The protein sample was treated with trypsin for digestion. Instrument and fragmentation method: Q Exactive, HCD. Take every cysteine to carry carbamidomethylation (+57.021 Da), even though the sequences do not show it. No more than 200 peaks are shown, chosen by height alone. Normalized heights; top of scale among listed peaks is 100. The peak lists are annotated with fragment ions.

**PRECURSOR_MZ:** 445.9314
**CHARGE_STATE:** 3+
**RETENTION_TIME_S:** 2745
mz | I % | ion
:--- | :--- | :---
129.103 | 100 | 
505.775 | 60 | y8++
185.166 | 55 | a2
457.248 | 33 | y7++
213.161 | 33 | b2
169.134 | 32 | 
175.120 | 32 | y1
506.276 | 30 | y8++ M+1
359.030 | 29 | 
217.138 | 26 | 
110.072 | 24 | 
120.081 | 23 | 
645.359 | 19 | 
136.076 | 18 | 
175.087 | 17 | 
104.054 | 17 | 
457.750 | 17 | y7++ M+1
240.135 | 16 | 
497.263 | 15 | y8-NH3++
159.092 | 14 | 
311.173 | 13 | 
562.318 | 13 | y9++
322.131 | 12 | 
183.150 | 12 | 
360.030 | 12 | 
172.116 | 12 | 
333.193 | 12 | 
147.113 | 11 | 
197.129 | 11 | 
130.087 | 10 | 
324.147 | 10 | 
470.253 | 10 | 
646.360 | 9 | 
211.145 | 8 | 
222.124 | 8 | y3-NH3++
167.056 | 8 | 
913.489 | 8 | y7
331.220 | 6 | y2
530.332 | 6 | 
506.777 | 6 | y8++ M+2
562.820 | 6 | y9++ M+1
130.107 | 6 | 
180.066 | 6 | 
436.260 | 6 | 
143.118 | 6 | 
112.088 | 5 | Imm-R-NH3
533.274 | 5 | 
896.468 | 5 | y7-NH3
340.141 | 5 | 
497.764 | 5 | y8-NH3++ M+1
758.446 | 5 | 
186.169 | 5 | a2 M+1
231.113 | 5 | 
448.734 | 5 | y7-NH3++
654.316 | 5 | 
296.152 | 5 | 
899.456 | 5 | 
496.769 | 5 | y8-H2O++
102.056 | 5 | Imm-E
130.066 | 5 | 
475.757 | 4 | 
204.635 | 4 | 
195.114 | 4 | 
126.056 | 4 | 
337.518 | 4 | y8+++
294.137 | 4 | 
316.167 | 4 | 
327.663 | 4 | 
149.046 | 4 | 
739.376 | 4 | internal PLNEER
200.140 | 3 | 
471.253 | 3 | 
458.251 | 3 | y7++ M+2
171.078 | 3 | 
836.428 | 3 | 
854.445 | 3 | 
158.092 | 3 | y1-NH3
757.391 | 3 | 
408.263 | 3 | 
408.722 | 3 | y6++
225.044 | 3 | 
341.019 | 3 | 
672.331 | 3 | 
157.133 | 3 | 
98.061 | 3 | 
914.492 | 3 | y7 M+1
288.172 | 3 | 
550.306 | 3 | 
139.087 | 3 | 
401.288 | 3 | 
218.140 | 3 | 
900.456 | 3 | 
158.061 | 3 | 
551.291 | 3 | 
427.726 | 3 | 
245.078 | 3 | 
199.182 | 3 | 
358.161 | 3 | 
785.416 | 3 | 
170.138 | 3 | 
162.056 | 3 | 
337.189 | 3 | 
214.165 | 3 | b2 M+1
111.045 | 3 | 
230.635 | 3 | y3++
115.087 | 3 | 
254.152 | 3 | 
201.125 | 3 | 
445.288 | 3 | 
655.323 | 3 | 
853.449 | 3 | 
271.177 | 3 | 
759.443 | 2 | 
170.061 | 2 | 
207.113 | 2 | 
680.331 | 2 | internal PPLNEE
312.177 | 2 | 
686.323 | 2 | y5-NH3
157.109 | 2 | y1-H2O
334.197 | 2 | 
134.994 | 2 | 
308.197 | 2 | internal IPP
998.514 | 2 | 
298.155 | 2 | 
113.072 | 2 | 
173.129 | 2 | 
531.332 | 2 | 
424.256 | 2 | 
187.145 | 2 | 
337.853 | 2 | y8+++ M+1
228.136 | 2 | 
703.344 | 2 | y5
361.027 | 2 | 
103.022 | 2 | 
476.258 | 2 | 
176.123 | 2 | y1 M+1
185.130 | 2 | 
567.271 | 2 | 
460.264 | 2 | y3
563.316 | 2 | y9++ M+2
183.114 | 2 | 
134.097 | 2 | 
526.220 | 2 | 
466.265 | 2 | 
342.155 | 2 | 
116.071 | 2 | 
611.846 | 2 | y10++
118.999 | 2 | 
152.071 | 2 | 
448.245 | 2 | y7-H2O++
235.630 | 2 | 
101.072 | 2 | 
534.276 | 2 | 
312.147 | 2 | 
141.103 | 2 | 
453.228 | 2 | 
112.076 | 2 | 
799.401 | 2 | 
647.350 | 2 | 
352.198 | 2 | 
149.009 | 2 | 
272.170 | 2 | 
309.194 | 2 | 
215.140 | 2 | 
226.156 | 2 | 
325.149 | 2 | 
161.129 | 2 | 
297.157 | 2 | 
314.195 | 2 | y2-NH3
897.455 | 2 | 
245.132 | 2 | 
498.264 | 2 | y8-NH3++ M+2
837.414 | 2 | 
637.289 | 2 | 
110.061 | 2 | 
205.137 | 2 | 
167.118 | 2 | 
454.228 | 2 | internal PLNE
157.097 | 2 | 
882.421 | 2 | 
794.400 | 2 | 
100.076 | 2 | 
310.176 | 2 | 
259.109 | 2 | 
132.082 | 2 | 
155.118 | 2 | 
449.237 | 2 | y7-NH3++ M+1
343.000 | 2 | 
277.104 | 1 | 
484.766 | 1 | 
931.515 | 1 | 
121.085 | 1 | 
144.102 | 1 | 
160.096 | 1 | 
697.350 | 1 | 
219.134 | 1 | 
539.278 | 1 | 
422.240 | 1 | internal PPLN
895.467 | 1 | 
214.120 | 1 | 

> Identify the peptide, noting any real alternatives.
IVIPPLNEERR, 99%